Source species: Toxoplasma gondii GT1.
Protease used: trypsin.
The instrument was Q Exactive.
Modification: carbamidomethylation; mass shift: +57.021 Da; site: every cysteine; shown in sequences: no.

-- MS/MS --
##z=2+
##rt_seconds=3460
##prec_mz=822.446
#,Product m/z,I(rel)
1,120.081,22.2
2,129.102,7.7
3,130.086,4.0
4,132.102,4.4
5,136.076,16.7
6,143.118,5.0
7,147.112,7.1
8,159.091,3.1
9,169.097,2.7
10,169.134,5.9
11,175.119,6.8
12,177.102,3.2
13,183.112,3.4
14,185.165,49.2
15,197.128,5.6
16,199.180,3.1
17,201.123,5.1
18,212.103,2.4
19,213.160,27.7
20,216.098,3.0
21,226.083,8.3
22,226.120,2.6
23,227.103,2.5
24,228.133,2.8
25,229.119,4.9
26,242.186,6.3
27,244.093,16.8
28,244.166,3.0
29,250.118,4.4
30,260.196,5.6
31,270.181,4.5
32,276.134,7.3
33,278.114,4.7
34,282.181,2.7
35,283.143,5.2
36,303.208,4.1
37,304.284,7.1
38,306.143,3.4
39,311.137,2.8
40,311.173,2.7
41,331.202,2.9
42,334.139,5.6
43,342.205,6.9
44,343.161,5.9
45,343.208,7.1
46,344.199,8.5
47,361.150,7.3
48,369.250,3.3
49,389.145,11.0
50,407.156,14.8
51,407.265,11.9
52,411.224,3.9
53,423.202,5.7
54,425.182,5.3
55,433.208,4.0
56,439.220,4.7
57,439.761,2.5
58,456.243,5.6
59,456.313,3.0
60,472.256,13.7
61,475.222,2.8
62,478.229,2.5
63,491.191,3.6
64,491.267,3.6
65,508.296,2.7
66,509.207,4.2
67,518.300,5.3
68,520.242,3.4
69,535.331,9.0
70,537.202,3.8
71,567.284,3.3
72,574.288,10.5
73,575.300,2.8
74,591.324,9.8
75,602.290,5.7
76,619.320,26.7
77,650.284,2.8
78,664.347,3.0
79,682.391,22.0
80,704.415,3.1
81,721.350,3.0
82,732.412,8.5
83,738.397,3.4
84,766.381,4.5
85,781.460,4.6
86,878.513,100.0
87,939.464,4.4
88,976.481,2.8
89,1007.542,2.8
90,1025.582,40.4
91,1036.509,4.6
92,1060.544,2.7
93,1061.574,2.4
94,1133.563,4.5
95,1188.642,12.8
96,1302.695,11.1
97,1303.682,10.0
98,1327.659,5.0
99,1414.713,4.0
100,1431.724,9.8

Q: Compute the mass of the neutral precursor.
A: In daltons, 1642.877, from (m/z − 1.00728) × 2.

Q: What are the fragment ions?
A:
- y1, 147.112
- y2, 260.196
- y3, 407.265
- y4, 535.331
- y5, 682.391
- y6, 781.460
- y7, 878.513
- y7^2, 439.761
- y8, 1025.582
- y9, 1188.642
- y10, 1302.695
- y11, 1431.724
- b2, 213.160
- b3, 342.205
- b4, 456.243
- b6, 766.381
- y1-H2O, 129.102
- y1-NH3, 130.086
- y2-H2O, 242.186
- y4-NH3, 518.300
- y11-NH3, 1414.713
- b4-NH3, 439.220
- b5-NH3, 602.290
- a2, 185.165
- int(PV-CO), 169.134
- int(PV), 197.128
- int(VE-CO), 201.123
- int(EN-CO), 216.098
- int(EN-H2O), 226.083
- int(VE), 229.119
- int(EN), 244.093
- int(NY-CO), 250.118
- int(FQ), 276.134
- int(NY), 278.114
- int(YF-CO), 283.143
- int(YF), 311.137
- int(VEN), 343.161
- int(FPV), 344.199
- int(ENY-H2O), 389.145
- int(ENY), 407.156
- int(FQF), 423.202
- int(NYF), 425.182
- int(PVFQ), 472.256
- int(FPVF), 491.267
- int(PVFQF), 619.320
- int(PVFQFL), 732.412
- imm(F), 120.081
- imm(Y), 136.076

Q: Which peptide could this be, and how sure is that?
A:
* LVENYFPVFQFLK	secure, 99%

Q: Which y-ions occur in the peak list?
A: y1, y2, y3, y4, y5, y6, y7, y8, y9, y10 and y11.

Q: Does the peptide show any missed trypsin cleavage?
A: No.

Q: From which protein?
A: MIF4G-like type 2 domain-containing protein (TGGT1_249610, S7WG84), residues 927 to 939.

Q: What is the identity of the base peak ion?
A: At m/z 878.513: y7, corresponding to the last 7 residues (PVFQFLK), charge 1+.